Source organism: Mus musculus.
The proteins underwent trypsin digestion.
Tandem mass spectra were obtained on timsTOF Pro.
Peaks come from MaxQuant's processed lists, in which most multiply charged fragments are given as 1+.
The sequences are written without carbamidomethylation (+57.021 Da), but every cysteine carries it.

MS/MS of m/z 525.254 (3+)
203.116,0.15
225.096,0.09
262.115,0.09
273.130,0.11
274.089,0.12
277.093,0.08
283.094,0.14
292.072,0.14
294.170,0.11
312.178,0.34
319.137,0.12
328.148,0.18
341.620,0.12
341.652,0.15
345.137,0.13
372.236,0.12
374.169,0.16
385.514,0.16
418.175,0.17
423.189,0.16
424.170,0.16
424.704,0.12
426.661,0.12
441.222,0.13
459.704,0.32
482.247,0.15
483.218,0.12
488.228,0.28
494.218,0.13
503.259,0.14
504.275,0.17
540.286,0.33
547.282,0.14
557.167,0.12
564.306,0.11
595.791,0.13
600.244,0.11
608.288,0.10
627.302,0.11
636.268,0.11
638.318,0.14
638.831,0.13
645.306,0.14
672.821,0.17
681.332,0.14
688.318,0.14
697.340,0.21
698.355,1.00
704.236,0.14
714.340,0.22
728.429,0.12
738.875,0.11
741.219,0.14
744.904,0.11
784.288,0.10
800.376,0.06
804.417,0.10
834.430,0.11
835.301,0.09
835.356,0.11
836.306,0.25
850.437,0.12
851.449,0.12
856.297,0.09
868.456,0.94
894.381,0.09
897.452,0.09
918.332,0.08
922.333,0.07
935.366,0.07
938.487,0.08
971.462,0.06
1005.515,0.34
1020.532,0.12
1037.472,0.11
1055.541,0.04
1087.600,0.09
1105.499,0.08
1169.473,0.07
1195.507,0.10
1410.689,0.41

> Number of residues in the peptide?
Its length is 14 residues.

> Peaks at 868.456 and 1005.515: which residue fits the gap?
Gap: 137.059 | Match: histidine (H) | Residue mass: 137.059

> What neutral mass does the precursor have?
Applying (m/z − 1.00728) × 3 yields 1572.740 Da.

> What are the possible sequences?
- YGFNSHGLSAVEHR (0.99)

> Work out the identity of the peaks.
y2 312.18, y3 441.22, y4 540.29, y6 698.36, y8 868.46, y9 1005.52, y9^2 503.26, y13 1410.69, y6-NH3 681.33, y8-H2O 850.44, y8-NH3 851.45, y13-NH3^2 697.34, b6-NH3^2 345.14, int. GFN 319.14

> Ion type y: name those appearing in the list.
y2, y3, y4, y6, y8, y9 and y13.

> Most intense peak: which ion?
The annotation at m/z 698.355 is y6, which stands for the last 6 residues (SAVEHR), charge 1+.